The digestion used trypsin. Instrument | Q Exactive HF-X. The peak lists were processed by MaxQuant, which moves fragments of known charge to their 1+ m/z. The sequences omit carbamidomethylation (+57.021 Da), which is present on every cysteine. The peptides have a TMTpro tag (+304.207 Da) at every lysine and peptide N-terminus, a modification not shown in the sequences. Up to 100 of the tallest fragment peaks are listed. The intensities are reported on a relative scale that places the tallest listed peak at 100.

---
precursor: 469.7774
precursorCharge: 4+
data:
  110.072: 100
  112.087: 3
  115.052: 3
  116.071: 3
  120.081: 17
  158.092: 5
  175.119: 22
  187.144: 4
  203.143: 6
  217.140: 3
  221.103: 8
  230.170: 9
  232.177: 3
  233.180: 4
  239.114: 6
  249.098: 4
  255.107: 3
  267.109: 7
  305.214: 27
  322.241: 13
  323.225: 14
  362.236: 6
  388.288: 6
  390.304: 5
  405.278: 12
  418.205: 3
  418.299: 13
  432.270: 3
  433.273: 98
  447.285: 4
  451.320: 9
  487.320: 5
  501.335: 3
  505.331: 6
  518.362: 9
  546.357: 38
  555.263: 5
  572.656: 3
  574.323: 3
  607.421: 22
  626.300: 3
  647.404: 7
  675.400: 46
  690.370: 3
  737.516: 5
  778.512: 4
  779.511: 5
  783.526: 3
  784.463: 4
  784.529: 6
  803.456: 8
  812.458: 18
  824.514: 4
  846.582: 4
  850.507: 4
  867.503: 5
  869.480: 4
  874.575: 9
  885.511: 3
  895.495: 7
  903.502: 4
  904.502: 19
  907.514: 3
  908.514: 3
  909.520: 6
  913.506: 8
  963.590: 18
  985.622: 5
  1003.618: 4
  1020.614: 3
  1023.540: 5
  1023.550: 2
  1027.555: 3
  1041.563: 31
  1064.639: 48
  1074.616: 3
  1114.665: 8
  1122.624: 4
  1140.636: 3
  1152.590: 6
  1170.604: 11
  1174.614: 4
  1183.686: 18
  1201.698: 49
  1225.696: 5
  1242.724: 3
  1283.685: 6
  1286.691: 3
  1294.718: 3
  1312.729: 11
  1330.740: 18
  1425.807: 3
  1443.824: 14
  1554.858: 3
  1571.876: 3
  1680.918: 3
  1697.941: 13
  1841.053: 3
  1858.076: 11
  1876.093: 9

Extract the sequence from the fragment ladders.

The precursor has m/z 469.7774 and charge 4+, which gives a neutral mass of 1875.080 Da.

From a start of water plus a proton (19.018), the y ions read from the C-terminal end:
y1 175.119: +156.101 = R
y2 607.421: +432.302 = K(+304.21)
y4 850.507: +243.086 = a gap (could be D + Q, or E + N, or G + W, in either order)
y5 963.590: +113.083 = L/I
y6 1064.639: +101.049 = T
y7 1201.698: +137.059 = H
y8 1330.740: +129.042 = E
y9 1443.824: +113.084 = L/I
Final y -> MH+: 432.26 = Q with the terminal +304.21

b ladder from the N-terminus, baseline proton = 1.007:
b1 433.273: +432.266 = Q with the terminal +304.21
b2 546.357: +113.084 = L/I
b3 675.400: +129.043 = E
b4 812.458: +137.058 = H
b5 913.506: +101.048 = T
b7 1140.636: +227.130 = a gap (could be A + R, or L/I + N, or Q + V, in either order)
Whole peptide (MH+, less water) minus the last b ion: 717.44 = an open gap

Joining the ladders at b 1140.636 and y 850.507: 114.05 = N
Joining the ladders at b 1140.636 and y 607.421: 129.04 = E

Result: QIEHTLNEKR, 1875.082 Da (calculated). The masses do not tell L from I, so that choice is not read from the ladders.

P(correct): 99%
Interpreted peaks:
y1 175.119
y2 607.421
y2^3 203.143
y4 850.507
y5 963.590
y6 1064.639
y7 1201.698
y8 1330.740
y9 1443.824
b1 433.273
b2 546.357
b3 675.400
b4 812.458
b5 913.506
b7 1140.636
y1-NH3 158.092
y7-H2O 1183.686
y8-H2O 1312.729
y9-H2O 1425.807
b5-H2O 895.495
b7-H2O 1122.624
a1 405.278
a2 518.362
a3 647.404
a4 784.463
a5 885.511
parent 1876.093
int(HT-H2O) 221.103
int(HT) 239.114
int(EH-H2O) 249.098
int(EH) 267.109
immonium H 110.072
immonium R-NH3 112.087
tag ion 305.214